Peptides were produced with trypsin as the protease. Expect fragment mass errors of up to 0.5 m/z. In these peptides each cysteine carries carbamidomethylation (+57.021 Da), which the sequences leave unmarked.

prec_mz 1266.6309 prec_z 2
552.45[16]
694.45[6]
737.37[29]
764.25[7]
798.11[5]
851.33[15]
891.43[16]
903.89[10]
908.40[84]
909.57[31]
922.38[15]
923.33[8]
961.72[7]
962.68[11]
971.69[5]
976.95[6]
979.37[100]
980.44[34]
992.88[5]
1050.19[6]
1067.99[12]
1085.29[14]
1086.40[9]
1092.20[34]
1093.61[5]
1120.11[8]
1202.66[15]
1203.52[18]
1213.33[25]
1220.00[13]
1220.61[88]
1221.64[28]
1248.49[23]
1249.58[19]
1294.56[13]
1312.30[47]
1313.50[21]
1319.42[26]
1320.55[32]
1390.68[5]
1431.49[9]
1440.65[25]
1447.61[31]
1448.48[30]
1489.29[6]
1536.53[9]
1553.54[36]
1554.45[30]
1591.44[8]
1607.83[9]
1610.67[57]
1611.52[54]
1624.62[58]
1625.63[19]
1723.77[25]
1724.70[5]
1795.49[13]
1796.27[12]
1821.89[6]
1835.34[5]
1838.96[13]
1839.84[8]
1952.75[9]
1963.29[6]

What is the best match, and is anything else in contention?
YAM[Oxidation]QALDIYQVQIAGNGQTYIR (99%)

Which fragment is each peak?
  552.45 y4
  737.37 y6
  851.33 y7
  908.40 y8
  979.37 y9
  1092.20 y10
  1220.61 y11
  1319.42 y12
  1447.61 y13
  1610.67 y14
  1723.77 y15
  1838.96 y16
  976.95 y17 2+
  922.38 b8
  1085.29 b9
  1213.33 b10
  1312.30 b11
  1440.65 b12
  1553.54 b13
  1624.62 b14
  1795.49 b16
  891.43 y8-NH3
  1203.52 y11-NH3
  1821.89 y16-NH3
  1294.56 b11-H2O
  1536.53 b13-NH3
  1952.75 a18
  909.57 y8 isotope
  923.33 b8 isotope
  980.44 y9 isotope
  1086.40 b9 isotope
  1221.64 y11 isotope
  1313.50 b11 isotope
  1448.48 y13 isotope
  1554.45 b13 isotope
  1611.52 y14 isotope
  1625.63 b14 isotope
  1724.70 y15 isotope
  1839.84 y16 isotope

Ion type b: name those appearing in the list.
b8, b9, b10, b11, b12, b13, b14 and b16.

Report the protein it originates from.
Transformation/transcription domain-associated protein (TRRAP, Q9Y4A5), residues 595 to 616.

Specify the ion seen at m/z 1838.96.
mz=1838.96; ion=y16; description=the last 16 residues (DIYQVQIAGNGQTYIR), charge 1+